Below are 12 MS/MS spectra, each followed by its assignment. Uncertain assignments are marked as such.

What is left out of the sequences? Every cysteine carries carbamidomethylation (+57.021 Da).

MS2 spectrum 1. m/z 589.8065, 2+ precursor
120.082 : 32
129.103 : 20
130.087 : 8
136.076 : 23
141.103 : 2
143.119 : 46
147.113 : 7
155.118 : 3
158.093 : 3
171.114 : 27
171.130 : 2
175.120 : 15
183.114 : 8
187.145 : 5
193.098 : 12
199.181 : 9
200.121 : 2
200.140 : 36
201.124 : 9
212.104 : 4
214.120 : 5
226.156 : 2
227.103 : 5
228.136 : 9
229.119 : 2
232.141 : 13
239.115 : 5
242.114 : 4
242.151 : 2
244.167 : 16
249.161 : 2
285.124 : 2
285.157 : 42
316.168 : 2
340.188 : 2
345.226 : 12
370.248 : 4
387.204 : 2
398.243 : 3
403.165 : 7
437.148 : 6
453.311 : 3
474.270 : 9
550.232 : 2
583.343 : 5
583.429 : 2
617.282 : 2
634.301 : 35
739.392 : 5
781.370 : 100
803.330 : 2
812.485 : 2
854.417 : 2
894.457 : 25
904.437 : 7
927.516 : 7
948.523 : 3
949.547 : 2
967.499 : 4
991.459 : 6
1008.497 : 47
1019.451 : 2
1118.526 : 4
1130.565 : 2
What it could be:
1) AVNIFCEIGR (99%)
Molecular formula: C51H83N15O15S | Theoretical neutral mass: 1177.5914 Da | Error: +6.0 ppm | Share of listed intensity explained: 68% | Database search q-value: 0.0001 | Neutral mass: 1177.598 Da
Interpreted peaks:
781.370: y6+
1008.497: y8+
143.119: a2+
285.157: b3+
200.140: internal-NI-CO
634.301: y5+
120.082: Imm-F
171.114: b2+
894.457: y7+
175.120: y1+
232.141: y2+
345.226: y3+
228.136: internal-NI
474.270: y4+
403.165: internal-CEI
437.148: internal-FCE
214.120: internal-VN
370.248: a4+
158.093: y1-NH3+
398.243: b4+
550.232: internal-IFCE

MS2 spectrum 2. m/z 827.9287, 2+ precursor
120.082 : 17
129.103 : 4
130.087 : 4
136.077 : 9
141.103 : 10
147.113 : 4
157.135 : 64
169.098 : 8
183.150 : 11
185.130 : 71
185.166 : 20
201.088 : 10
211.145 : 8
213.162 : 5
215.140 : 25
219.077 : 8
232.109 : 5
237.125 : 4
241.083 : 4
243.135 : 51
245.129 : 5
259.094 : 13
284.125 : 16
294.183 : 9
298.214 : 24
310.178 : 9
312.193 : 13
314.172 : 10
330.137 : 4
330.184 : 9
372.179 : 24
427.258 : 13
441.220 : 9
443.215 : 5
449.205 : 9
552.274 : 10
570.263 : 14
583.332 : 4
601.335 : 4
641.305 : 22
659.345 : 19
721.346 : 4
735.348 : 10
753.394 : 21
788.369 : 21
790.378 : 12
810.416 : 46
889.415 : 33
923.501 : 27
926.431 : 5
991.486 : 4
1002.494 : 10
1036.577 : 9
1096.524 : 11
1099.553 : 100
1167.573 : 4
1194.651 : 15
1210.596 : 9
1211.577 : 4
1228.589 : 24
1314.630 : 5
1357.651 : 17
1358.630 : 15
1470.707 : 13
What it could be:
1) AILEEPITFAEMYK (99%)
Molecular formula: C77H119N15O23S | Theoretical neutral mass: 1653.8324 Da | Error: +6.3 ppm | Share of listed intensity explained: 69% | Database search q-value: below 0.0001 | Neutral mass: 1653.843 Da
Interpreted peaks:
1099.553: y9+
185.130: b2+
157.135: a2+
243.135: internal-LE
889.415: y7+
215.140: internal-IT
1228.589: y10+
372.179: internal-LEE
298.214: b3+
641.305: y5+
788.369: y6+
659.345: internal-PITFAE
120.082: Imm-F
1357.651: y11+
570.263: y4+
1470.707: y12+
259.094: internal-EE
312.193: internal-PIT
427.258: b4+
183.150: internal-PI-CO
201.088: internal-AE
1002.494: y8+
449.205: internal-TFAE
310.178: y2+
294.183: internal-PIT-H2O
1210.596: y10-H2O+
441.220: y3+
136.077: Imm-Y
211.145: internal-PI
129.103: y1-H2O+
130.087: y1-NH3+
147.113: y1+
1211.577: y10-NH3+
241.083: internal-EE-H2O

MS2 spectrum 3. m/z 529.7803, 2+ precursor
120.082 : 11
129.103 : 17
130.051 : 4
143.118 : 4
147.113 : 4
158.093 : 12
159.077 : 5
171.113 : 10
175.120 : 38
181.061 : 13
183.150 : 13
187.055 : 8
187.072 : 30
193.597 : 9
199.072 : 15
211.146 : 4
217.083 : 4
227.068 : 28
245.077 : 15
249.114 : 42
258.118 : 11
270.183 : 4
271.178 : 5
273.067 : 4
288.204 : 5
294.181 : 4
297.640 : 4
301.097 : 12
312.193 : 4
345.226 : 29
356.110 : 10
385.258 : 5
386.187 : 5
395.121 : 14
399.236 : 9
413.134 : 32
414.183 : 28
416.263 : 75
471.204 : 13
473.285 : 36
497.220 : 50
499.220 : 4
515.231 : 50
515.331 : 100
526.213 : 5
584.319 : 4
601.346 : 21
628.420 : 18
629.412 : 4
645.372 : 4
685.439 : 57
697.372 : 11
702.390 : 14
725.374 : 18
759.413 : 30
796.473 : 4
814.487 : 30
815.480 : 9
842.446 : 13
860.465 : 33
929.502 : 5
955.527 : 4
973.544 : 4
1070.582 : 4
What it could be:
1) EDEGLVAGIR (99%)
Molecular formula: C44H75N13O17 | Theoretical neutral mass: 1057.5404 Da | Error: +5.3 ppm | Share of listed intensity explained: 49% | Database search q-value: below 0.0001 | Neutral mass: 1057.546 Da
Interpreted peaks:
515.331: y5+
416.263: y4+
685.439: y7+
175.120: y1+
413.134: b4-H2O+
187.072: internal-EG
814.487: y8+
345.226: y3+
227.068: b2-H2O+
628.420: y6+
245.077: b2+
158.093: y1-NH3+
356.110: b3-H2O+
171.113: internal-GL
399.236: y4-NH3+
929.502: y9+
288.204: y2+
159.077: internal-EG-CO
271.178: y2-NH3+
526.213: b5-H2O+
217.083: a2+
143.118: internal-GL-CO
270.183: internal-GLV
796.473: y8-H2O+

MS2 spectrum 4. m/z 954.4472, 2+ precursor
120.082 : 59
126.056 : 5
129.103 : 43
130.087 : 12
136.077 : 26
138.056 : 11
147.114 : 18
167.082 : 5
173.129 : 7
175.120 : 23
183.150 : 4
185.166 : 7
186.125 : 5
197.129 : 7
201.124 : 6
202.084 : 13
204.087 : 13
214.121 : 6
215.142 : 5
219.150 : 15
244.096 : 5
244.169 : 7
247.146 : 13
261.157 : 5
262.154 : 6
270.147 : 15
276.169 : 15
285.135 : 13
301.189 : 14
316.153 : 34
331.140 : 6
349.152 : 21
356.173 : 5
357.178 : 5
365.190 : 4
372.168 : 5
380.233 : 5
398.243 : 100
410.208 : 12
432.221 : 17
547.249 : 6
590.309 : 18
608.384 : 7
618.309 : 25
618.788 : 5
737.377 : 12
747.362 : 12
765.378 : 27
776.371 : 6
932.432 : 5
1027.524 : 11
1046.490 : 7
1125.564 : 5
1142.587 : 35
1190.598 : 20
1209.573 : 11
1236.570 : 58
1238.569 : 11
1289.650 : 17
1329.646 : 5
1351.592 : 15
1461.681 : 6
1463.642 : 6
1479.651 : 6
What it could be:
1) SDLLQDPSFEFTHESR (90%)
Molecular formula: C83H122N22O30 | Theoretical neutral mass: 1906.8697 Da | Error: +5.3 ppm | Share of listed intensity explained: 23% | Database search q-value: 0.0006 | Neutral mass: 1906.880 Da
Interpreted peaks:
120.082: Imm-F
1236.570: y10+
316.153: b3+
175.120: y1+
1351.592: y11+
1479.651: y12+
776.371: y6+
262.154: y2+
618.788: y10++
357.178: internal-LQD

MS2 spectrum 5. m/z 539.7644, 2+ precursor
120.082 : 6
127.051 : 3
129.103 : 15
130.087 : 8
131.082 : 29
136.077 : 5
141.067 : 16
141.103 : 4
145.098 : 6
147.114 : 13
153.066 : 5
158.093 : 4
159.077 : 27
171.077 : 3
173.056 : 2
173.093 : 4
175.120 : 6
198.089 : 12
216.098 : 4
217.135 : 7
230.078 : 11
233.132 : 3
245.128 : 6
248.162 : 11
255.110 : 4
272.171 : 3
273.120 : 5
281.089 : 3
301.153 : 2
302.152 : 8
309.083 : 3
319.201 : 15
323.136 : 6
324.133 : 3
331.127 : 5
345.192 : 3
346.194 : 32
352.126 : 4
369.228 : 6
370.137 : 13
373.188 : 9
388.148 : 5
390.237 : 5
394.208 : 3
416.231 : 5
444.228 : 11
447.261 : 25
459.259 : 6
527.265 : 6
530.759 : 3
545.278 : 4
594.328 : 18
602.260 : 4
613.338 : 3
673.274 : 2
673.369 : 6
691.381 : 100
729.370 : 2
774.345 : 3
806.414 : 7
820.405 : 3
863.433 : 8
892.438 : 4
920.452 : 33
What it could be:
1) GTGGDPFGAATK (99%)
Molecular formula: C46H71N13O17 | Theoretical neutral mass: 1077.5091 Da | Error: +4.8 ppm | Share of listed intensity explained: 82% | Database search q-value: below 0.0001 | Neutral mass: 1077.514 Da
Interpreted peaks:
691.381: y7+
920.452: y10+
346.194: y7++
131.082: a2+
159.077: b2+
447.261: y5+
594.328: y6+
141.067: b2-H2O+
129.103: y1-H2O+
319.201: y3+
147.114: y1+
370.137: b5-H2O+
198.089: b3-H2O+
248.162: y2+
444.228: internal-PFGAA
230.078: internal-GGD
373.188: internal-PFGA
130.087: y1-NH3+
863.433: y9+
302.152: internal-PFG
806.414: y8+
673.369: y7-H2O+
120.082: Imm-F
145.098: internal-AT-CO
245.128: a4+
388.148: b5+
390.237: y4+
331.127: internal-TGGD
273.120: b4+
545.278: internal-PFGAAT
173.093: internal-AT
216.098: b3+
255.110: b4-H2O+
530.759: precursor-H2O++
301.153: internal-GAAT
173.056: internal-GD

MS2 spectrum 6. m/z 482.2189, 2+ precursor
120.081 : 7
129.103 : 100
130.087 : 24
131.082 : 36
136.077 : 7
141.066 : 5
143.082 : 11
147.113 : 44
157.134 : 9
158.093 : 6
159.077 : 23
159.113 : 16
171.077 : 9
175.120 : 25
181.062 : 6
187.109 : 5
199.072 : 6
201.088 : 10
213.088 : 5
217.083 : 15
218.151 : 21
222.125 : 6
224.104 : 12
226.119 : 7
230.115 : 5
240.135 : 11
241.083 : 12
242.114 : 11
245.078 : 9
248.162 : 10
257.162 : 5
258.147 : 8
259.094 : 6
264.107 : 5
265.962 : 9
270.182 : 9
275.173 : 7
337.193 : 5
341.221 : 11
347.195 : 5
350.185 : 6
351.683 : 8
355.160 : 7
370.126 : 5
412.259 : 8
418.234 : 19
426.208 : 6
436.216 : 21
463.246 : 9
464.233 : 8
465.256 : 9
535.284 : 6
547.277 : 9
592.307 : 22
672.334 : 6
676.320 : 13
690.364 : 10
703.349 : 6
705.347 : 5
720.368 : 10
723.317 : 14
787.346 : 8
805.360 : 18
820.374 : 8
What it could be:
1) SAEEEAEAK (99%)
Molecular formula: C38H62N10O19 | Theoretical neutral mass: 962.4193 Da | Error: +4.1 ppm | Share of listed intensity explained: 42% | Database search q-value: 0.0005 | Neutral mass: 962.423 Da
Interpreted peaks:
129.103: y1-H2O+
147.113: y1+
131.082: a2+
130.087: y1-NH3+
159.077: b2+
218.151: y2+
418.234: y4+
805.360: y7+
676.320: y6+
547.277: y5+
787.346: y7-H2O+
141.066: b2-H2O+
347.195: y3+

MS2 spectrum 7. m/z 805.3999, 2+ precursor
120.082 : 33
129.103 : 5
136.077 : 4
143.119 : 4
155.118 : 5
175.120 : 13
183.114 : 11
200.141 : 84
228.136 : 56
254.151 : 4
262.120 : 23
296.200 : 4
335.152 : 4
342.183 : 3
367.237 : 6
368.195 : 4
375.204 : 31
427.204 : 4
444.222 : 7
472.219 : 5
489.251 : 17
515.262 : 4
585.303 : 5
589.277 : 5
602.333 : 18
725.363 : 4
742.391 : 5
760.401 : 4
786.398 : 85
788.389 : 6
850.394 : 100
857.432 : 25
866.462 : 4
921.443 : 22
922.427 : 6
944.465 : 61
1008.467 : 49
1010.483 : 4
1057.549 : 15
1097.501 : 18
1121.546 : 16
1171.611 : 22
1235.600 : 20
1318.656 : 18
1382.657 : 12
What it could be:
1) NIFNLSAPGTM(ox)ICR (99%)
Molecular formula: C68H112N20O21S2 | Theoretical neutral mass: 1608.7752 Da | Error: +6.2 ppm | Share of listed intensity explained: 82% | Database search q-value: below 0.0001 | Neutral mass: 1608.785 Da
Interpreted peaks:
850.394: y7+
786.398: y7-CH4SO+
200.141: a2+
944.465: y9-CH4SO+
228.136: b2+
1008.467: y9+
120.082: Imm-F
375.204: b3+
857.432: y8-CH4SO+
262.120: internal-FN
921.443: y8+
1235.600: y11+
602.333: b5+
489.251: b4+
1121.546: y10+
1057.549: y10-CH4SO+
175.120: y1+
1382.657: y12+
472.219: b4-NH3+
742.391: b7-H2O+
585.303: b5-NH3+
760.401: b7+
335.152: y2+

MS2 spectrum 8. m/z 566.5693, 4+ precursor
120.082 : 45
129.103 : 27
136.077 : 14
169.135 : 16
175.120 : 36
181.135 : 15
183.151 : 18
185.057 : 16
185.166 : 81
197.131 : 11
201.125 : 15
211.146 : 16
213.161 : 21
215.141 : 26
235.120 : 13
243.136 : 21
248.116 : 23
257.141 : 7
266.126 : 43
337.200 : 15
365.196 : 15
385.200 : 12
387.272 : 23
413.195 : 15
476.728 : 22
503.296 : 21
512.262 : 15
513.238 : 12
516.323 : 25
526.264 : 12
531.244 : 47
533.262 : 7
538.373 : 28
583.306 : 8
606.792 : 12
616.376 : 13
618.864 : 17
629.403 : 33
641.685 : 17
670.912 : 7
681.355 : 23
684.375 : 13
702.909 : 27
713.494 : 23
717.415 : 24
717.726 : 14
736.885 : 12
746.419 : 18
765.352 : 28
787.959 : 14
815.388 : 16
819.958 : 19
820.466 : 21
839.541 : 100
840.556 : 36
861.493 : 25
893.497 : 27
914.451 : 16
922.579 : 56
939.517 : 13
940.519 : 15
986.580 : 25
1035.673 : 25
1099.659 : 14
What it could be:
1) IVGAHFFSPAHLM(ox)PLLEIVR (50%)
2) IVGAHFFSPAHIM(ox)PLLEIVR (50%)
I/L variants: identical fragment masses.
Neutral mass: 2262.248 Da
Interpreted peaks, assuming the first:
839.541: y7+
185.166: a2+
922.579: y8-CH4SO+
120.082: Imm-F
266.126: internal-GAH
175.120: y1+
629.403: y5+
893.497: y15++
702.909: y12++
861.493: y15-CH4SO++
516.323: y4+
986.580: y8+
387.272: y3+
820.466: y14++ M+1
213.161: b2+
819.958: y14++
746.419: y13++
641.685: y16+++
618.864: y10++
365.196: internal-VGAH
413.195: internal-GAHF
787.959: y14-CH4SO++
1099.659: y9+
684.375: y18+++
670.912: y12-CH4SO++

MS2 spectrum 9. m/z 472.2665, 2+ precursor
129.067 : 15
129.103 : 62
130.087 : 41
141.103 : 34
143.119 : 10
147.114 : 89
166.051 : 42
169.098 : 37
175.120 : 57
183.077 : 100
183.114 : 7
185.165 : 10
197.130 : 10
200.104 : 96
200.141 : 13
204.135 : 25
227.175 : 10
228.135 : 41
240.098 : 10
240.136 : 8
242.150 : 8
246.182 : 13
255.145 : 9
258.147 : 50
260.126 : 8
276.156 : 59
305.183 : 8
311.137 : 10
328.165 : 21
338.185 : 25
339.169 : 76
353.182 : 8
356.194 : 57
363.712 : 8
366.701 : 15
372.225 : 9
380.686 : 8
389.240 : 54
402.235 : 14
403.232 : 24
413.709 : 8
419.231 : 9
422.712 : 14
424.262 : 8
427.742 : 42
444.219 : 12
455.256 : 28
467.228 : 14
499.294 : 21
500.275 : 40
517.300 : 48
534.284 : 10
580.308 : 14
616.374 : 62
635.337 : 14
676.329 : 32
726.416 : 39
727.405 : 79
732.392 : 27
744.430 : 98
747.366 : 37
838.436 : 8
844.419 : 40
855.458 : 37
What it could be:
1) AQQVQIEK (99%)
Molecular formula: C40H70N12O14 | Theoretical neutral mass: 942.5134 Da | Error: +5.3 ppm | Share of listed intensity explained: 61% | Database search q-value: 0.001 | Neutral mass: 942.518 Da
Interpreted peaks:
183.077: b2-NH3+
744.430: y6+
200.104: b2+
147.114: y1+
727.405: y6-NH3+
129.103: y1-H2O+
616.374: y5+
276.156: y2+
356.194: internal-QQV
389.240: y3+
258.147: y2-H2O+
517.300: y4+
427.742: y7-H2O++
228.135: internal-QV
130.087: y1-NH3+
500.275: y4-NH3+
726.416: y6-H2O+
855.458: y7-NH3+
328.165: b3+
499.294: y4-H2O+
200.141: internal-QV-CO
311.137: b3-NH3+
242.150: internal-QI
363.712: y6-H2O++

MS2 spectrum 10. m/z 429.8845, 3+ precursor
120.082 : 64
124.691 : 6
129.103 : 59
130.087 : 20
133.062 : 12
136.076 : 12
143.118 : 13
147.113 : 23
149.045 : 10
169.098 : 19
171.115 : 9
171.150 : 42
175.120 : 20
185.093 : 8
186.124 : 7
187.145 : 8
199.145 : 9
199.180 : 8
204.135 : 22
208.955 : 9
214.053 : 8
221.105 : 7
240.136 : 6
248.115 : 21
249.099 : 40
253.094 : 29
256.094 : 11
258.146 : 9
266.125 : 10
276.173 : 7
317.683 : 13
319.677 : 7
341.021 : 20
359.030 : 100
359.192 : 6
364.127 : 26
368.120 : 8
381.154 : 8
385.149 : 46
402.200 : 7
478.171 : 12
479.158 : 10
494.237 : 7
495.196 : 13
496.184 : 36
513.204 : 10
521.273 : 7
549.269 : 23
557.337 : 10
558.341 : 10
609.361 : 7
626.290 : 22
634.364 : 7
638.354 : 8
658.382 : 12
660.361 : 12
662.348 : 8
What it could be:
1) FKDTGLLQHDN (99%)
Molecular formula: C56H86N16O19 | Theoretical neutral mass: 1286.6255 Da | Error: +4.8 ppm | Share of listed intensity explained: 28% | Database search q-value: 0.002 | Neutral mass: 1286.632 Da
Interpreted peaks:
120.082: Imm-F
385.149: y3+
496.184: y4-NH3+
549.269: b5+
626.290: y5+
495.196: y4-H2O+
133.062: y1+
513.204: y4+
662.348: b6+
381.154: internal-QHD
368.120: y3-NH3+
494.237: internal-LQHD
276.173: b2+
402.200: internal-KDTG
521.273: a5+

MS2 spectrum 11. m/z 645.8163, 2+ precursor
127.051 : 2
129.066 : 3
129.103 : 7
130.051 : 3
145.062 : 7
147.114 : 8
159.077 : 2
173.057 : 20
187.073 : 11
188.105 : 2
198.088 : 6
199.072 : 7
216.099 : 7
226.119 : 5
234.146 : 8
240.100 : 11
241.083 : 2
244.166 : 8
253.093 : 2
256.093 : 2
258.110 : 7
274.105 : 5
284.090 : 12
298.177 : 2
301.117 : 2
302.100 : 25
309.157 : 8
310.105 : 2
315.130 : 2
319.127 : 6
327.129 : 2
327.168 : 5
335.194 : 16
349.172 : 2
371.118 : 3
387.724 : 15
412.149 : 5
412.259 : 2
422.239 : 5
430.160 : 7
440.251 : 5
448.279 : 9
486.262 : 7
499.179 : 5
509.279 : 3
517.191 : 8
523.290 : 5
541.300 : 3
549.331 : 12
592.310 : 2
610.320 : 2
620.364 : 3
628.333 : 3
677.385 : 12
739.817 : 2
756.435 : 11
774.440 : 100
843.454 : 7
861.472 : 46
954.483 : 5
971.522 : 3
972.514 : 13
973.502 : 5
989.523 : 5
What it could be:
1) DGEQSPGATLTSK (99%)
Molecular formula: C52H87N15O23 | Theoretical neutral mass: 1289.6099 Da | Error: +6.3 ppm | Share of listed intensity explained: 84% | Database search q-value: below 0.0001 | Neutral mass: 1289.618 Da
Interpreted peaks:
774.440: y8+
861.472: y9+
302.100: b3+
173.057: b2+
335.194: y3+
387.724: y8++
972.514: y10-NH3+
677.385: y7+
284.090: b3-H2O+
549.331: y5+
756.435: y8-H2O+
240.100: internal-EQ-H2O
187.073: internal-GE
448.279: y4+
517.191: b5+
147.114: y1+
234.146: y2+
843.454: y9-H2O+
145.062: a2+
216.099: internal-QS
129.103: y1-H2O+
430.160: b4+
258.110: internal-EQ
486.262: y10-H2O++
198.088: internal-QS-H2O
422.239: y9-H2O++
327.168: internal-PGAT
440.251: internal-PGATL
226.119: internal-PGA
412.149: b4-H2O+
499.179: b5-H2O+
989.523: y10+
274.105: a3+
129.066: internal-GA
620.364: y6+
541.300: internal-PGATLT
971.522: y10-H2O+
159.077: internal-GE-CO
315.130: internal-GEQ
188.105: internal-QS-CO

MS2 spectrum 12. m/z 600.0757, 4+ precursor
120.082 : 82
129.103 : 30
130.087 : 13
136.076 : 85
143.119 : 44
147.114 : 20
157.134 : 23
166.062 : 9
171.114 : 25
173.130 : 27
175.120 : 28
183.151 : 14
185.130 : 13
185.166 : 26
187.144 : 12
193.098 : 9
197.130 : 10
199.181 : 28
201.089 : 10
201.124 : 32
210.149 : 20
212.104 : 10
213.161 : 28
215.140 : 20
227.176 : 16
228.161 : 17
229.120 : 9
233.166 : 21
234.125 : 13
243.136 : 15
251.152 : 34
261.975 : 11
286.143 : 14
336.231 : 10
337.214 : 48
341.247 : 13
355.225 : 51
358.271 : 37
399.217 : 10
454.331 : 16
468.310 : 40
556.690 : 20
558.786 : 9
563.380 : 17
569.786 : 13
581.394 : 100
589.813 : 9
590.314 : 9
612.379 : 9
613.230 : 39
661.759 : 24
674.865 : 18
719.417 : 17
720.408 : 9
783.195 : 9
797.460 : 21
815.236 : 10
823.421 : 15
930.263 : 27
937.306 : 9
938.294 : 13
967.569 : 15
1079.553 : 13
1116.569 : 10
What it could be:
1) LTQYLLTIAELSDLSSLHHSR (90%)
Molecular formula: C106H173N29O34 | Theoretical neutral mass: 2396.2700 Da | Error: +1.5 ppm | Share of listed intensity explained: 13% | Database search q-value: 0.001 | Neutral mass: 2396.274 Da
Interpreted peaks:
136.076: Imm-Y
175.120: y1+
215.140: b2+
823.421: y7+
569.786: y10++
187.144: a2+
197.130: b2-H2O+

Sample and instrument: organism=Arabidopsis thaliana. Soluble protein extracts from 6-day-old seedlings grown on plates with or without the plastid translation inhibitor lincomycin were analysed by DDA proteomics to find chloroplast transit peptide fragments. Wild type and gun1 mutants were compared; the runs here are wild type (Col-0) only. Enzyme: trypsin. Tandem mass spectra were obtained on Q Exactive.